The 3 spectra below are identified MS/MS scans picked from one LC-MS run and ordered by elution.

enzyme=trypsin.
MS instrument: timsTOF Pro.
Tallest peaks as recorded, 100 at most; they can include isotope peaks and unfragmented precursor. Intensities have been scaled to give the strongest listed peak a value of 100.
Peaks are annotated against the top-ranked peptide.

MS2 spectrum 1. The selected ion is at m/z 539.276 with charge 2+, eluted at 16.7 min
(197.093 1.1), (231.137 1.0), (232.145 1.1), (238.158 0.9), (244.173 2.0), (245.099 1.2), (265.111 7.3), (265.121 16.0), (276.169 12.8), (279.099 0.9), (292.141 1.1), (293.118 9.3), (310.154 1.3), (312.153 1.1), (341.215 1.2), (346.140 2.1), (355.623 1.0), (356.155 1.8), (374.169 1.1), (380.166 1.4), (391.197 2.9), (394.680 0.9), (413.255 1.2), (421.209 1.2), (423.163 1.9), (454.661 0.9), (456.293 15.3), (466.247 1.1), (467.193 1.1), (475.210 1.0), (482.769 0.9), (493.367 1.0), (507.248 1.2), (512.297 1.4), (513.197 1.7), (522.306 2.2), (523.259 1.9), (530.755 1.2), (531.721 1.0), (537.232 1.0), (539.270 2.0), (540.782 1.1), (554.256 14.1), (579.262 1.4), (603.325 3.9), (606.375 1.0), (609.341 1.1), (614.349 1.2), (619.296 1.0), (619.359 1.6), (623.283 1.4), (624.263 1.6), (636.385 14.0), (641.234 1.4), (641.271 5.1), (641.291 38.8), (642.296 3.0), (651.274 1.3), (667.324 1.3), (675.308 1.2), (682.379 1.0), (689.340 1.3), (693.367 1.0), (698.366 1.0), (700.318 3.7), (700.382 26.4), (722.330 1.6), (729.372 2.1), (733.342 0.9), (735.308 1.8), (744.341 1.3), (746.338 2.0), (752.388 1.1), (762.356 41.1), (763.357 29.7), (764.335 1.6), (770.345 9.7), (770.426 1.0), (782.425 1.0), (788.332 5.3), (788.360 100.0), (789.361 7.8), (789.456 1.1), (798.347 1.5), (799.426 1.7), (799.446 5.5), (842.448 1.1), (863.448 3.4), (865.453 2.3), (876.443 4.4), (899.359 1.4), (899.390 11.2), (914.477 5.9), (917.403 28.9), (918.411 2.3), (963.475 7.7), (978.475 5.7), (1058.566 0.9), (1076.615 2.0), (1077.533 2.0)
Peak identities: 456.293 [y4], 603.325 [y5 +M[+15.9949]], 700.382 [y6 +P], 863.448 [y7 +Y], 978.475 [y8 +D], 475.210 [b4], 636.385 [y6-CH4SO], 799.446 [y7-CH4SO], 914.477 [y8-CH4SO], 197.093 [b2-H2O], 530.755 [p-NH3^2], 539.270 [p^2], 1077.533 [p]
Best hit: VDYPM[+15.9949]PAIR
Reliability: strong, 90%

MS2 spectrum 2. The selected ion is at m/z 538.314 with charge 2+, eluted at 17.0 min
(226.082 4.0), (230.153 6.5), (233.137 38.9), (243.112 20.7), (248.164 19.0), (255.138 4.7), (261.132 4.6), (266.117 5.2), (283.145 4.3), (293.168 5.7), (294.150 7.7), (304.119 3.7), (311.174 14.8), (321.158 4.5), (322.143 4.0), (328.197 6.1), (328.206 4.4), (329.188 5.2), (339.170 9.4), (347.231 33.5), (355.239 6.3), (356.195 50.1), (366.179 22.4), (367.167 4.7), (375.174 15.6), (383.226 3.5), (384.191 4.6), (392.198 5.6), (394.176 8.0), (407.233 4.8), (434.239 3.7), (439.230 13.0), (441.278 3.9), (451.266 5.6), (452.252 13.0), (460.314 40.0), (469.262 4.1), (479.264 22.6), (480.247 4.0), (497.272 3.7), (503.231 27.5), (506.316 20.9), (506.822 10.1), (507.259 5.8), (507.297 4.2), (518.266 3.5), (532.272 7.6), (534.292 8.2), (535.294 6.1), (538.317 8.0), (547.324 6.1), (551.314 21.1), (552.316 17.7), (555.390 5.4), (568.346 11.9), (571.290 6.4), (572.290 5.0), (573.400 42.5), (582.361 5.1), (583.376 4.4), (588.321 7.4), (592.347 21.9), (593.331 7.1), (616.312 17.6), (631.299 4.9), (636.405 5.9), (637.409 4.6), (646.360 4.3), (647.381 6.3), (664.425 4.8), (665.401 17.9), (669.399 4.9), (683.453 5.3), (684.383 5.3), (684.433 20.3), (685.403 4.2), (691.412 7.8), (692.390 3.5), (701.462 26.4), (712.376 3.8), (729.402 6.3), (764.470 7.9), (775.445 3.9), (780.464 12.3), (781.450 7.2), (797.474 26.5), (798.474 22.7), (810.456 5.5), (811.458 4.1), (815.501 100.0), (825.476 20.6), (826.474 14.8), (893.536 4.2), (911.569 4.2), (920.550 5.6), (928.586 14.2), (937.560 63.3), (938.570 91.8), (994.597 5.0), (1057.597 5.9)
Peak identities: 248.164 [y2 +TK], 347.231 [y3 +V], 460.314 [y4 +L], 573.400 [y5 +L], 701.462 [y6 +Q], 815.501 [y7 +N], 928.586 [y8 +I], 261.132 [b2 +M[+15.9949]I], 375.174 [b3 +N], 503.231 [b4 +Q], 616.312 [b5 +L], 729.402 [b6 +L], 230.153 [y2-H2O], 555.390 [y5-H2O], 683.453 [y6-H2O], 684.433 [y6-NH3], 911.569 [y8-NH3], 311.174 [b3-CH4SO], 439.230 [b4-CH4SO], 552.316 [b5-CH4SO], 665.401 [b6-CH4SO], 712.376 [b6-NH3], 764.470 [b7-CH4SO], 810.456 [b7-H2O], 233.137 [a2], 588.321 [a5], 506.316 [p-CH4SO^2], 538.317 [p^2], 355.239 [int QLL], 356.195 [int INQ], 506.822 [p-CH4SO^2 iso1], 811.458 [b7-H2O iso1]
Best hit: M[+15.9949]INQLLVTK
Reliability: very strong, 99%

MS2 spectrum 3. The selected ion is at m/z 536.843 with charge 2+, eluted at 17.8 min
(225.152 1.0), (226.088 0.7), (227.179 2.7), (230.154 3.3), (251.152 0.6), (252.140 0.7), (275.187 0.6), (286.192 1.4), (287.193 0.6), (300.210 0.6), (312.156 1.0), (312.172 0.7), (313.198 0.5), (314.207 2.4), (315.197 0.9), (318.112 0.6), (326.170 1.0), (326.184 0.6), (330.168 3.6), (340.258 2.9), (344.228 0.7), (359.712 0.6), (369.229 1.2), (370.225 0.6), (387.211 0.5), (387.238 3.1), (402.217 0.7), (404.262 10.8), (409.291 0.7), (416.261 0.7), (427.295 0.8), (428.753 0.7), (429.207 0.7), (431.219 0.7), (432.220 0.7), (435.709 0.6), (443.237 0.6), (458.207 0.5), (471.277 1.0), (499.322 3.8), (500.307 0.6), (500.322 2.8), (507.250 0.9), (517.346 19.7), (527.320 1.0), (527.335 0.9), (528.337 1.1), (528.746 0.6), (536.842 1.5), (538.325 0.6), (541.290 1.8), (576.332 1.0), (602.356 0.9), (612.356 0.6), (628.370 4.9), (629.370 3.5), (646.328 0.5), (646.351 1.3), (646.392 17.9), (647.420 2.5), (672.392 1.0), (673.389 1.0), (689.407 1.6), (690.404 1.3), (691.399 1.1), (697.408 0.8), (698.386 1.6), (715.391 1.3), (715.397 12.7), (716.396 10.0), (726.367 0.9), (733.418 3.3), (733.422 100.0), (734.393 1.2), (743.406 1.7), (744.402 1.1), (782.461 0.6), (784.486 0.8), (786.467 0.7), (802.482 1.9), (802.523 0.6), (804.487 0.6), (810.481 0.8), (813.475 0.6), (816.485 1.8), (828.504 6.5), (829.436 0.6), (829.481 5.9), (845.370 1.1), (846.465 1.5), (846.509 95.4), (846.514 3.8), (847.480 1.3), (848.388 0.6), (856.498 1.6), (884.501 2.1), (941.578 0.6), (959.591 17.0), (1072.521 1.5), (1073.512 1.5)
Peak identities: 404.262 [y3 +TKR], 517.346 [y4 +I], 646.392 [y5 +E], 733.422 [y6 +S], 846.509 [y7 +L], 959.591 [y8 +L], 227.179 [b2 +LL], 340.258 [b3 +L], 427.295 [b4 +S], 286.192 [y2-NH3], 387.238 [y3-NH3], 828.504 [y7-H2O], 829.481 [y7-NH3], 941.578 [y8-H2O], 536.842 [p^2], 312.156 [int LSE-H2O], 314.207 [int LLS], 330.168 [int LSE], 287.193 [y2-NH3 iso1]
Best hit: LLLSEITKR
Reliability: very strong, 99%